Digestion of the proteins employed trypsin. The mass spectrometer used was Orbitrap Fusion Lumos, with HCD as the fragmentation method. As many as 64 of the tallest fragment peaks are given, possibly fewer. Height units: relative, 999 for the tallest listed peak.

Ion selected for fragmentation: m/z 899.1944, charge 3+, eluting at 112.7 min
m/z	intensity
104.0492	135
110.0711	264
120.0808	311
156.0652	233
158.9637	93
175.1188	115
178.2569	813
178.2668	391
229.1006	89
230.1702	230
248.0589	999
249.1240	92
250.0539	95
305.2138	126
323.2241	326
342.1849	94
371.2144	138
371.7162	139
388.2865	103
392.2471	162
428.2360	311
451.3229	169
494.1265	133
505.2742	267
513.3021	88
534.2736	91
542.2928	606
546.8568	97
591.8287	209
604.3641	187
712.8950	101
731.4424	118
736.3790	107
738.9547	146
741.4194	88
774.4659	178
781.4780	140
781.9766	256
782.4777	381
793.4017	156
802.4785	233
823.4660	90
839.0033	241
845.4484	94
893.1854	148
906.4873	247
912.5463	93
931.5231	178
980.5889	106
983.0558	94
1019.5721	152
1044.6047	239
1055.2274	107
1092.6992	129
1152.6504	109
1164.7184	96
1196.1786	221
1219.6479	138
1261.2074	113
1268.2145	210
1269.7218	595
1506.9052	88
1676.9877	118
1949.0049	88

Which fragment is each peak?
y4+ 505.2742; b7+ 906.4873; y12++ 839.0033; y9+ 1044.6047; y7+ 802.4785; y8+ 931.5231; b1+ 392.2471; b6+ 793.4017; b8+ 1019.5721; prec-H2O+++ 893.1854; y10++ 738.9547; b10+ 1219.6479; whole tag 305.2138; y6+ 731.4424; y12+ 1676.9877; y1+ 175.1188; b19++ 1261.2074; y19++ 1152.6504; b5+ 736.3790; y15++ 980.5889; b14++ 983.0558

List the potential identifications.
(+304.21)-SGGTEGLLAEK(+304.21)LEALITQTR (confidence 0.90)

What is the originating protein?
Signal recognition particle subunit SRP68 (Srp68, Q8BMA6), residues 266 to 285.

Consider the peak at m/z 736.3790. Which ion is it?
For m/z 736.3790, the assignment is b5+: the first 5 residues (SGGTE), charge 1+.